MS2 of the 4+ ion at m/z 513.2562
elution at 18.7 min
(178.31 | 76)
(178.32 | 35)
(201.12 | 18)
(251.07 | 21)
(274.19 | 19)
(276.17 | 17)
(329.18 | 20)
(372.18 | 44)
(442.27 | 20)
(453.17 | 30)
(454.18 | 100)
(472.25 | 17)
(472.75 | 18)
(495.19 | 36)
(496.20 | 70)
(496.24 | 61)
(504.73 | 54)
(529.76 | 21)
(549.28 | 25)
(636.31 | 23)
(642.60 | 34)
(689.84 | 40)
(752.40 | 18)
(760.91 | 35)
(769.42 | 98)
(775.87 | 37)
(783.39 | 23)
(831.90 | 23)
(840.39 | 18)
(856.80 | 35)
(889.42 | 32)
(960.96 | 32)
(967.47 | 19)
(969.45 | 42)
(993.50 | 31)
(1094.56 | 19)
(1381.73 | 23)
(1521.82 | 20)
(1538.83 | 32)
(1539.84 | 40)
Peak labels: c3+ at 274.19 | b4+ at 372.18 | c8++ at 472.25 | c8++ isotope at 472.75 | c9++ at 529.76 | z11++ at 689.84 | c13++ at 775.87 | z13++ at 831.90 | c14++ at 840.39 | z14++ at 889.42 | c16++ at 960.96 | z8+ at 993.50
Call: KAGDFHRNDSIYEELQK
Confidence: 99%
Not ruled out: none in contention
Mods: none | Molecular formula: C89H136N26O30 | Theoretical neutral mass: 2048.9916 Da | Share of listed intensity explained: 24% | Bond coverage: 8 of 16 | Protein: Bis(5'-adenosyl)-triphosphatase (FHIT, P49789) | Residues: 103-119 | Protein's organism: Homo sapiens | Measured neutral mass: 2048.996 Da | Residues the ladder does not order: K1-G3, F5-H6, R7-N8, S10-E13, L15-Q16

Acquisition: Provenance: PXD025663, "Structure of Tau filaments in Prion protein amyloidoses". Species of origin: Homo sapiens. Sarkosyl-insoluble Tau from frontal cortex grey matter; urea denaturation, TCEP/chloroacetamide, trypsin/Lys-C digestion, Sep-Pak cleanup; 90 min nanoLC on 25 cm EasySpray C18, Orbitrap Fusion Lumos DDA with CID or EThcD/HCD decision tree. Conditions of this sample: material: frontal cortex; clinical group: Alzheimer disease; extract: sarkosyl-insoluble Tau fraction. Peptides were produced with trypsin as the protease. These are EThcD spectra acquired on Orbitrap Fusion Lumos.